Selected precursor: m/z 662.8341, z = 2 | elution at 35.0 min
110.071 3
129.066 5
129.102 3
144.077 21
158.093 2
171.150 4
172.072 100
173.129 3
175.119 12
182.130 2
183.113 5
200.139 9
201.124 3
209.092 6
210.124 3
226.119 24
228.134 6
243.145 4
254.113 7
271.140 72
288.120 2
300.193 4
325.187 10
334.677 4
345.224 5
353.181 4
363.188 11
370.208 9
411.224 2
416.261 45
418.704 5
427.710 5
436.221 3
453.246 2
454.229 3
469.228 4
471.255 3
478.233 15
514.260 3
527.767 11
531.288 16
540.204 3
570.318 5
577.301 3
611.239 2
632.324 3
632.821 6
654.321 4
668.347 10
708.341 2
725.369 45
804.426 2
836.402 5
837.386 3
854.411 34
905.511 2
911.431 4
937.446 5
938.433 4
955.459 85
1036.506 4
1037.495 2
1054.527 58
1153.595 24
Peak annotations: y1 +R (175.119); y3 +GL (345.224); y4 +A (416.261); y5 +D (531.288); y6 +H (668.347); y6²⁺ (334.677); y7 +G (725.369); y7²⁺ (363.188); y8 +E (854.411); y8²⁺ (427.710); y9 +T (955.459); y9²⁺ (478.233); y10 +V (1054.527); y10²⁺ (527.767); y11 +V (1153.595); y11²⁺ (577.301); b1 +(+43.01)-Q (172.072); b2 +V (271.140); b3 +V (370.208); b4 +T (471.255); y1-NH3 (158.093); y5-NH3 (514.260); y7-NH3 (708.341); y8-H2O (836.402); y8-NH3 (837.386); y8-H2O²⁺ (418.704); y9-H2O (937.446); y9-NH3 (938.433); y9-H2O²⁺ (469.228); y10-NH3 (1037.495); b2-NH3 (254.113); b3-NH3 (353.181); b4-H2O (453.246); b4-NH3 (454.229); a1 (144.077); a2 (243.145); parent-NH3²⁺ (654.321); AG internal (129.066); VT-CO internal (173.129); VT-H2O internal (183.113); VT internal (201.124); TEG internal (288.120); VVT internal (300.193); immonium H (110.071)
Proposed sequence: (+43.01)-QVVTEGHDAGLR - 0.99
Modified residues: carbamylation on the N-terminus
Chemical formula: C54H89N19O20
Monoisotopic mass: 1323.6531 Da
Explained intensity: 87%
Source protein: Periaxin (PRX, Q9BXM0)
Protein positions: 1133-1144
Precursor neutral mass: 1323.654 Da
Residues the ladder does not order: G10-L11

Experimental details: Sample: Homo sapiens. The sample: clinical group: histologically normal; time: adult; material: spinal cord; extract: basic reversed-phase peptide fractionation; method: basic reversed-phase fractionation, LTQ Orbitrap Elite; fraction: 17. How were the ions fragmented? By HCD.